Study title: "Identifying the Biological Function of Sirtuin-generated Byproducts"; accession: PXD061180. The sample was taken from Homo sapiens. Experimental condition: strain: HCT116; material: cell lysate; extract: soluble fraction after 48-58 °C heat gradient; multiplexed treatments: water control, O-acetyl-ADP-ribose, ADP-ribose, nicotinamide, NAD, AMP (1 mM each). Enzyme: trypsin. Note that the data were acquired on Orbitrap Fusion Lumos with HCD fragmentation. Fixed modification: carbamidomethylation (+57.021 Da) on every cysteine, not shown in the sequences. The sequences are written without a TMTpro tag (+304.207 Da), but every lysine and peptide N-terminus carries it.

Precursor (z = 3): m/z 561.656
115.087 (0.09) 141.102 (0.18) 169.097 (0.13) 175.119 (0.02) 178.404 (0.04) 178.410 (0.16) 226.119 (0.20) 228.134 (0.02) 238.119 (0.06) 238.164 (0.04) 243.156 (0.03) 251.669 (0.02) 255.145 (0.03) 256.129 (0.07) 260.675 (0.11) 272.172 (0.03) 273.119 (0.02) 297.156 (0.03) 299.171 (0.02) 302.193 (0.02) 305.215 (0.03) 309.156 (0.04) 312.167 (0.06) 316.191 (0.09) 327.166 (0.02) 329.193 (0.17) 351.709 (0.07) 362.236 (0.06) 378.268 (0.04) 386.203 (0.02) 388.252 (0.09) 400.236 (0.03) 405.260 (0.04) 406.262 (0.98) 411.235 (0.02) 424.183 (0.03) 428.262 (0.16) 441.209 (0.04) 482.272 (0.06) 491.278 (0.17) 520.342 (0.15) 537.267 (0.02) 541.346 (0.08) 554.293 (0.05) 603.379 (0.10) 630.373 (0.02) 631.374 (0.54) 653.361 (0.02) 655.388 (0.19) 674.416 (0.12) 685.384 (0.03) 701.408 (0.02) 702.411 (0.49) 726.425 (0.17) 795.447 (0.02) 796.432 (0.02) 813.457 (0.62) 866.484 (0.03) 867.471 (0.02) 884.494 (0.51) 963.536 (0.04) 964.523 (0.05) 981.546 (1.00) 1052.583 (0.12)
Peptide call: TPQAPASANLVGPR (99%)
Chemical formula: C67[13C]7H124N20[15N]2O22 | Explained intensity: 85% | Cleavages seen: 12 of 13 | Source protein: Serine/arginine repetitive matrix protein 2 (SRRM2, Q9UQ35) | Order not shown by the fragments: P2-Q3
Labelled peaks: 175.119 = y1; 272.172 = y2; 329.193 = y3; 428.262 = y4; 541.346 = y5; 655.388 = y6; 726.425 = y7; 813.457 = y8; 884.494 = y9; 981.546 = y10; 491.278 = y10(2+); 1052.583 = y11; 406.262 = b1; 631.374 = b3; 702.411 = b4; 255.145 = y2-NH3; 312.167 = y3-NH3; 411.235 = y4-NH3; 795.447 = y8-H2O; 796.432 = y8-NH3; 866.484 = y9-H2O; 867.471 = y9-NH3; 963.536 = y10-H2O; 964.523 = y10-NH3; 482.272 = y10-H2O(2+); 685.384 = b4-NH3; 378.268 = a1; 603.379 = a3; 674.416 = a4; 141.102 = internal-AP-CO; 169.097 = internal-AP; 226.119 = internal-PQ; 228.134 = internal-NL; 238.119 = internal-PAS-H2O; 256.129 = internal-PAS; 273.119 = internal-SAN; 297.156 = internal-PQA; 299.171 = internal-ANL; 327.166 = internal-APAS; 386.203 = internal-SANL; 441.209 = internal-PASAN; 554.293 = internal-PASANL; 305.215 = tag ion